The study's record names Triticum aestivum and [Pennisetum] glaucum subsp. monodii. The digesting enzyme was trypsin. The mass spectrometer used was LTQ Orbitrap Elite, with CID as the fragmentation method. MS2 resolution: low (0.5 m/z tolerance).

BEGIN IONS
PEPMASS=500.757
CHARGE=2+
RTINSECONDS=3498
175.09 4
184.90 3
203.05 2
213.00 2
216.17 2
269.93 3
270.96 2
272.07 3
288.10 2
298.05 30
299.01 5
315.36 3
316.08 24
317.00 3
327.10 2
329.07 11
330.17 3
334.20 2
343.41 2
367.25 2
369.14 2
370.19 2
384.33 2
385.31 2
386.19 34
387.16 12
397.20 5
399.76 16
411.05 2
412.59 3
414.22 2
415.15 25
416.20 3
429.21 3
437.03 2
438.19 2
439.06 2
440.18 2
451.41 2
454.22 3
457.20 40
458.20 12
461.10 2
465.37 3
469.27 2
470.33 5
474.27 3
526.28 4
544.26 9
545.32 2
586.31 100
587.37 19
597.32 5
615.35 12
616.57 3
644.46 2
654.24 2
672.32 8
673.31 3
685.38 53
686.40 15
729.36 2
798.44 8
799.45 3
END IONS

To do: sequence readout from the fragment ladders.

Precursor (2+) at m/z 500.757: neutral mass 999.499 Da.

y-ion ladder, read starting at the C-terminus, from H2O plus a proton (19.018):
y2 272.07: +253.05 = perhaps P + R (order unknown)
y3 329.07: +57.00 = G
y4 386.19: +57.12 = G
y5 457.20: +71.01 = A
y6 586.31: +129.11 = E
y7 685.38: +99.07 = V
y8 798.44: +113.06 = L/I
Gap between the last y ion and the whole peptide (MH+): 202.07 = perhaps A + M, or C + V, or D + S, or T + T (order unknown)

b-ion series, N-terminus onward, starting at 1.007 (a proton):
b2 203.05: +202.04 = perhaps A + M, or C + V, or D + S, or T + T (order unknown)
b3 316.08: +113.03 = L/I
b4 415.15: +99.07 = V
b5 544.26: +129.11 = E
b6 615.35: +71.09 = A
b7 672.32: +56.97 = G
b8 729.36: +57.04 = G
Last b -> MH+ - H2O (whole peptide): 253.14 = perhaps P + R (order unknown)

That gives <gap 202.04>LVEAGG<gap 253.05>; these steps do not settle the rest. I and L are not distinguished.

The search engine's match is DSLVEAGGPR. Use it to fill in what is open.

- DS: calculated 202.059, observed 202.04
- PR: calculated 253.154, observed 253.05
Whole peptide: calculated 999.499 Da, measured 999.499.

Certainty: confident
Peak annotations: 272.07 (y2) | 329.07 (y3) | 386.19 (y4) | 457.20 (y5) | 586.31 (y6) | 685.38 (y7) | 798.44 (y8) | 399.76 (y8++) | 203.05 (b2) | 316.08 (b3) | 415.15 (b4) | 544.26 (b5) | 615.35 (b6) | 672.32 (b7) | 729.36 (b8) | 369.14 (y4-NH3) | 298.05 (b3-H2O) | 397.20 (b4-H2O) | 526.28 (b5-H2O) | 597.32 (b6-H2O) | 416.20 (b4 M+1) | 458.20 (y5 M+1) | 545.32 (b5 M+1) | 587.37 (y6 M+1) | 673.31 (b7 M+1) | 686.40 (y7 M+1) | 799.45 (y8 M+1)